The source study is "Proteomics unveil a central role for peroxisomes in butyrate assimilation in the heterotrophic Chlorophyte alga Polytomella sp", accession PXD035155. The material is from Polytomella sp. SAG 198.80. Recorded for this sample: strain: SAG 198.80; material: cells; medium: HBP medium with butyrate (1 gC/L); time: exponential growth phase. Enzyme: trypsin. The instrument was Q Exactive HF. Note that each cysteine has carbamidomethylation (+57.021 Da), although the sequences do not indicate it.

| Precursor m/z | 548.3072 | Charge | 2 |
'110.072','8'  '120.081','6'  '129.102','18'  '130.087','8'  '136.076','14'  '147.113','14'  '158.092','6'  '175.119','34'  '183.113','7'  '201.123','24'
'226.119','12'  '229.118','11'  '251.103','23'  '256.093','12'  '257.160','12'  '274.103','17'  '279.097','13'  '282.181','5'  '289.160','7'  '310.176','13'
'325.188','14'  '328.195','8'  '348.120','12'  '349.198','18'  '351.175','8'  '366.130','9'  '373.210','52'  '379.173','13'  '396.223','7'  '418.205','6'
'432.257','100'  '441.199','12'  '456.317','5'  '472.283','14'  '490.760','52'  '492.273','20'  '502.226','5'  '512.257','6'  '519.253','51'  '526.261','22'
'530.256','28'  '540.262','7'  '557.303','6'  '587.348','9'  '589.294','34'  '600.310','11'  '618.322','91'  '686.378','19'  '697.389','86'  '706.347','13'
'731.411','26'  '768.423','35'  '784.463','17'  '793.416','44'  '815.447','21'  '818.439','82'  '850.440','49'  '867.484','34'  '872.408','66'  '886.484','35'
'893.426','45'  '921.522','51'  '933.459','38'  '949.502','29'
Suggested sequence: EVVAPQVPEK
Est. probability: 99%
Could also be: none found
Modified residues: none
Elemental formula: C49H82N12O16
Error: +2.4 ppm
Intensity explained: 24%
Cleavages seen: 6 of 9
Observed mass: 1094.600 Da
Ions assigned:
'110.072','8'[?]  '120.081','6'[?]  '129.102','18'[y1-H2O]  '130.087','8'[y1-NH3]  '136.076','14'[?]  '147.113','14'[y1]  '158.092','6'[?]  '175.119','34'[?]  '183.113','7'[?]  '201.123','24'[a2]
'226.119','12'[?]  '229.118','11'[b2]  '251.103','23'[?]  '256.093','12'[?]  '257.160','12'[?]  '274.103','17'[?]  '279.097','13'[?]  '282.181','5'[?]  '289.160','7'[?]  '310.176','13'[b3-H2O]
'325.188','14'[int(PQV)]  '328.195','8'[?]  '348.120','12'[?]  '349.198','18'[y6^2]  '351.175','8'[?]  '366.130','9'[?]  '373.210','52'[y3]  '379.173','13'[?]  '396.223','7'[int(VAPQ)]  '418.205','6'[?]
'432.257','100'[?]  '441.199','12'[?]  '456.317','5'[?]  '472.283','14'[y4]  '490.760','52'[?]  '492.273','20'[?]  '502.226','5'[?]  '512.257','6'[?]  '519.253','51'[?]  '526.261','22'[?]
'530.256','28'[?]  '540.262','7'[?]  '557.303','6'[?]  '587.348','9'[?]  '589.294','34'[?]  '600.310','11'[?]  '618.322','91'[?]  '686.378','19'[?]  '697.389','86'[y6]  '706.347','13'[?]
'731.411','26'[?]  '768.423','35'[y7]  '784.463','17'[?]  '793.416','44'[?]  '815.447','21'[?]  '818.439','82'[?]  '850.440','49'[?]  '867.484','34'[y8]  '872.408','66'[?]  '886.484','35'[?]
'893.426','45'[?]  '921.522','51'[?]  '933.459','38'[?]  '949.502','29'[b9]